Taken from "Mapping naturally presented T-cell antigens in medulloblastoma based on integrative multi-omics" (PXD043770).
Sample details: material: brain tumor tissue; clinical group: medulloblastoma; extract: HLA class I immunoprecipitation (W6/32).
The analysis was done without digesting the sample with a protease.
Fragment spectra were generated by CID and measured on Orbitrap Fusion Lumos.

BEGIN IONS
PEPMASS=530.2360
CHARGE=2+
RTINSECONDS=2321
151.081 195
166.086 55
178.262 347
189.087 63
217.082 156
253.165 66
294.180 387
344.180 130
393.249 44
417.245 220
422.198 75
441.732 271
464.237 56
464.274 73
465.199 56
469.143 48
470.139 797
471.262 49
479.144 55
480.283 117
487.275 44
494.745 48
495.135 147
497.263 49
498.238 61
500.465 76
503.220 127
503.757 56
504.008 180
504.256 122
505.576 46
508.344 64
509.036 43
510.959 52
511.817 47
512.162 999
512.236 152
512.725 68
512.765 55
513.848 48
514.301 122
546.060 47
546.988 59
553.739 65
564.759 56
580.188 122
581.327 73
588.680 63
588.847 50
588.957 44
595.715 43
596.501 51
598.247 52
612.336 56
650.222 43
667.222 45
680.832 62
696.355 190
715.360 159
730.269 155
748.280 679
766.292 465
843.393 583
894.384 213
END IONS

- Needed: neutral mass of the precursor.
  With 1.00728 as the proton mass, (m/z − 1.00728) × 2 = 1058.457 Da.

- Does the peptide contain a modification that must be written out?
  Yes, it has oxidation on M3.

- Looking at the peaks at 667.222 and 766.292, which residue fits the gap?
  Observed difference: 99.070. Matching residue: valine (V). Residue mass: 99.068.

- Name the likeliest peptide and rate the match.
  SEM(ox)DTSVKF 99%

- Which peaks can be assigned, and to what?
  166.086 y_1+
294.180 y_2+
393.249 y_3+
480.283 y_4+
581.327 y_5+
696.355 y_6+
843.393 y_7+
422.198 y_7++
217.082 b_2+
479.144 b_4+
580.188 b_5+
667.222 b_6+
766.292 b_7+
894.384 b_8+
748.280 b_7-H2O+
189.087 a_2+
498.238 precursor-CH4SO++

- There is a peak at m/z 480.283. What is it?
  Ion y_4+ is the peak at m/z 480.283: the last 4 residues (SVKF), charge 1+.

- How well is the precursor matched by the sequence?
  Since the calculated m/z is 530.2368, the error works out to -1.5 ppm.